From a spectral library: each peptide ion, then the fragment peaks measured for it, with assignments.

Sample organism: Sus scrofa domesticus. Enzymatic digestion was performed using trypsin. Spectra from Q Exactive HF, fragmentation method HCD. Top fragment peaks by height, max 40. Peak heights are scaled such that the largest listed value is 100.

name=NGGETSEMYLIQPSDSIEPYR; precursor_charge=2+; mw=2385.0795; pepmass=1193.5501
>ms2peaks
* 1927.926;6 "y(16)"
* 1841.891;6
* 1840.897;4
* 1711.839;14 "y(14)"
* 1580.797;21 "y(13)"
* 1417.735;31 "y(12)"
* 1304.648;43 "y(11)"
* 1191.565;44 "y(10)"
* 1174.542;33 "y(10)-NH3"
* 1173.554;10 "y(10)-H2O"
* 1110.545;8
* 1082.448;5 "b(10)"
* 1063.506;100 "y(9)"
* 1047.408;4
* 1046.496;5
* 969.364;7 "b(9)"
* 966.459;5 "y(8)"
* 952.339;7 "b(9)-NH3"
* 951.355;5 "b(9)-H2O"
* 947.480;6
* 934.336;4
* 806.300;5 "b(8)"
* 789.276;6 "b(8)-NH3"
* 788.294;5 "b(8)-H2O"
* 771.264;4
* 764.394;30 "y(6)"
* 675.256;4 "b(7)"
* 658.234;7 "b(7)-NH3"
* 657.247;6 "b(7)-H2O"
* 640.221;6
* 633.320;6
* 564.278;7 "y(4)"
* 493.169;4
* 459.186;4 "b(5)"
* 442.157;5 "b(5)-NH3"
* 435.235;30 "y(3)"
* 418.209;5 "y(3)-NH3"
* 358.136;6 "b(4)"
* 229.093;5 "b(3)"
* 175.119;6 "y(1)"
Confidence in the match: 99%

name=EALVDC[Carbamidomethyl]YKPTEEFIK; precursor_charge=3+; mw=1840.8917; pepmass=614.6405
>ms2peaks
* 1154.633;8
* 1023.416;8
* 991.550;16 "y(8)"
* 931.499;37
* 922.545;10
* 863.451;100 "y(7)"
* 845.441;9 "y(7)-H2O"
* 821.410;12 "y(13)++"
* 766.396;13 "y(6)"
* 764.871;32 "y(12)++"
* 715.337;51 "y(11)++"
* 658.325;25 "y(10)++ isotope"
* 657.825;24 "y(10)++"
* 604.260;21 "internal PTEEF"
* 536.306;11 "y(4)"
* 496.279;8 "y(8)++"
* 457.194;13 "internal PTEE"
* 439.128;12 "internal DC[Carbamidomethyl]Y"
* 407.265;10 "y(3)"
* 375.133;15 "internal VDC[Carbamidomethyl]"
* 348.118;19
* 296.161;15 "b(3)-H2O"
* 296.108;14
* 292.166;20 "internal YK"
* 276.065;34 "internal DC[Carbamidomethyl]"
* 271.176;13
* 268.165;12
* 260.197;16 "y(2)"
* 213.160;9 "internal LV"
* 201.087;23 "b(2)"
* 200.103;12
* 185.165;30 "internal LV-CO"
* 183.077;17 "b(2)-H2O"
* 173.092;28 "a(2)"
* 155.082;23
* 147.113;29 "y(1)"
* 136.076;24 "Imm-Y"
* 133.060;9
* 130.087;17 "y(1)-NH3"
* 129.103;56 "y(1)-H2O"
Confidence in the match: 99%